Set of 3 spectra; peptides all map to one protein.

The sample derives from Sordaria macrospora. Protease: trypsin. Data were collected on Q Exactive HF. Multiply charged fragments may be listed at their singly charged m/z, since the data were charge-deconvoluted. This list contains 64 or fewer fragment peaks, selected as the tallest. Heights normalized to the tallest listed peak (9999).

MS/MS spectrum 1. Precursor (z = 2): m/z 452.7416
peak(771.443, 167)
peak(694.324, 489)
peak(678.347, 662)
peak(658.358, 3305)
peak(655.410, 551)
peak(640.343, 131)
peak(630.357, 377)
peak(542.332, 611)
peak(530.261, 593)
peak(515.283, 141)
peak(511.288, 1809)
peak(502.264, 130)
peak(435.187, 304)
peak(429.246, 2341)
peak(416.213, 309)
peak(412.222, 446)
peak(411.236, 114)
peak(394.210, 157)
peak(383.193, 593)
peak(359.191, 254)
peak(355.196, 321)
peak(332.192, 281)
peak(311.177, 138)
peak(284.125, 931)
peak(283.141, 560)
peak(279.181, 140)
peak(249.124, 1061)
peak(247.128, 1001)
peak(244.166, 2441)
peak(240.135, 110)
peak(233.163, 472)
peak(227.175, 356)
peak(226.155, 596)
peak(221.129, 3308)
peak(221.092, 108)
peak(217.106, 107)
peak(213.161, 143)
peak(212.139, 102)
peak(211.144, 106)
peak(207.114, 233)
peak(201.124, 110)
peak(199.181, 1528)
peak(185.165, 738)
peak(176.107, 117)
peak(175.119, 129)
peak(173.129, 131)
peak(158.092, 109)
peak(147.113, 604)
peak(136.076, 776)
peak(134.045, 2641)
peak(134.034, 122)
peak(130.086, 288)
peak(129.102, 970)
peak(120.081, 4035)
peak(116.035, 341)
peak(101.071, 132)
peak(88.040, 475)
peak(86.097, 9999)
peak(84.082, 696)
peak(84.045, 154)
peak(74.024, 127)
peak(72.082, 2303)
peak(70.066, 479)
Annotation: 86.10 (imm L/I); 120.08 (imm F); 658.36 (b6); 134.05 (y1); 72.08 (imm V); 511.29 (b5); 247.13 (y2); 284.13 (int PAD); 84.08 (imm K-NH3); 226.16 (b2); 530.26 (int PADVF); 383.19 (int PADV); 70.07 (imm P); 88.04 (imm D); 412.22 (b4); 116.04 (y1-H2O); 771.44 (b7); 394.21 (b4-H2O); 279.18 (b3-H2O); 640.34 (b6-H2O)
Possible sequences:
1) KPADVFLD (probable, 95%)

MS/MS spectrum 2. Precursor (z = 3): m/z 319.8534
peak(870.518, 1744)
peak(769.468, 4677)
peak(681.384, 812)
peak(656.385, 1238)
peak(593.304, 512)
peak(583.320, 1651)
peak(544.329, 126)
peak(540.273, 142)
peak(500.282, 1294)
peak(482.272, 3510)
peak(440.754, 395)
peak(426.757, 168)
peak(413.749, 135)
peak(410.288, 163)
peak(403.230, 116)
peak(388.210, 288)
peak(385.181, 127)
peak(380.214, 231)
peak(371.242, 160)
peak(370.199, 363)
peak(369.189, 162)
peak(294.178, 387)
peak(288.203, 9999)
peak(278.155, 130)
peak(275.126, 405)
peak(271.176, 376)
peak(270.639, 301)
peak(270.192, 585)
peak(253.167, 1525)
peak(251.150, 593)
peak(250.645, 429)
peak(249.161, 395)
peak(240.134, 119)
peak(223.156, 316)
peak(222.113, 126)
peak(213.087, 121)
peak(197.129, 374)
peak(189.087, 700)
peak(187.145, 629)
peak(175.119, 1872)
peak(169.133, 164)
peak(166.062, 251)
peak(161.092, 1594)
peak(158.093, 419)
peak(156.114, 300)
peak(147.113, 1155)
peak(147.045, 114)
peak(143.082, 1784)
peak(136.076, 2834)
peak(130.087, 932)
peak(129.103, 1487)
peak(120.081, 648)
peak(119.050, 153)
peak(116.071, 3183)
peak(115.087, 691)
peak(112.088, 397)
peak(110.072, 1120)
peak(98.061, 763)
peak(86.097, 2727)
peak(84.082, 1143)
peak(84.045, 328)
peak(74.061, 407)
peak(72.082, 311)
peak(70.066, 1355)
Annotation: 288.20 (y2); 769.47 (y6); 482.27 (y4-H2O); 86.10 (imm L/I); 175.12 (y1); 870.52 (y7); 161.09 (a2); 70.07 (imm P); 500.28 (y4); 656.39 (y5); 189.09 (b2); 270.19 (y2-H2O); 250.65 (y4++); 158.09 (y1-NH3); 74.06 (imm T); 112.09 (imm R-NH3); 271.18 (y2-NH3); 426.76 (y7-H2O++); 369.19 (int RPD); 371.24 (int TLR); 213.09 (int PD); 403.23 (y3)
Possible sequences:
1) STLRPDLR (secure, 99%)

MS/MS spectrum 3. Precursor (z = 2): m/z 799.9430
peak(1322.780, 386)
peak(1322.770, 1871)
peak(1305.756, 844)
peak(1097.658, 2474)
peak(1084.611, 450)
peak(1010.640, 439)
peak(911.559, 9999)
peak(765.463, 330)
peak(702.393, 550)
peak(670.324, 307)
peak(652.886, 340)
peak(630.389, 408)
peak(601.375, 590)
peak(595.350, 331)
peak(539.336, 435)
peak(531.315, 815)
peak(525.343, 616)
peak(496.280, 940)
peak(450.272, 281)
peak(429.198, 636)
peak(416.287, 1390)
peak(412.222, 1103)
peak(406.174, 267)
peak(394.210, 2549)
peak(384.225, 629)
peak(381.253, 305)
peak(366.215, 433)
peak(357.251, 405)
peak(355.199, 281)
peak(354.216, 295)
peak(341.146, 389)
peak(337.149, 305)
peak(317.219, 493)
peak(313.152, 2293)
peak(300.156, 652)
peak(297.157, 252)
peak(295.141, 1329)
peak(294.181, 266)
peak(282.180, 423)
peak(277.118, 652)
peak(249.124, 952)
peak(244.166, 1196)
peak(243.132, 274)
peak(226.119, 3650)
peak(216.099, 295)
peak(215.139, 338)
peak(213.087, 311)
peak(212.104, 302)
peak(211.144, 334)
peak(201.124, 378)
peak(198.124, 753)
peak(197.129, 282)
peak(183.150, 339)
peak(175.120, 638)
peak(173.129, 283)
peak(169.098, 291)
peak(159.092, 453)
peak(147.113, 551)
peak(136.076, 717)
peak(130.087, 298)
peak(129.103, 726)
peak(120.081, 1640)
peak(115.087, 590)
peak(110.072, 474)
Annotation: 911.56 (y9); 226.12 (int PQ); 1097.66 (y11); 313.15 (int PQS); 1322.77 (y13); 120.08 (imm F); 416.29 (y4); 295.14 (int PQS-H2O); 412.22 (int PQSV); 249.12 (a2); 496.28 (int PALVD); 531.32 (y5); 198.12 (int PQ-CO); 129.10 (y1-H2O); 277.12 (b2); 147.11 (y1); 317.22 (y3); 282.18 (int PAL); 630.39 (y6); 652.89 (y13-H2O++); 595.35 (int PALVDV); 670.32 (b6-H2O); 381.25 (int VPAL); 130.09 (y1-NH3); 216.10 (int QS); 169.10 (int PA); 197.13 (int VP); 355.20 (int SVPA)
Possible sequences:
1) FEPQSVPALVDVGLK (secure, 99%)

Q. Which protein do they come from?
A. Thiazole biosynthetic enzyme (SMACR_06409, A0A8S8ZIK3).

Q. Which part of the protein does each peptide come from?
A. FEPQSVPALVDVGLK (6-20), STLRPDLR (101-108), KPADVFLD (136-143).

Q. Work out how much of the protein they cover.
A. Sequence coverage is 19% (31 of 162 residues).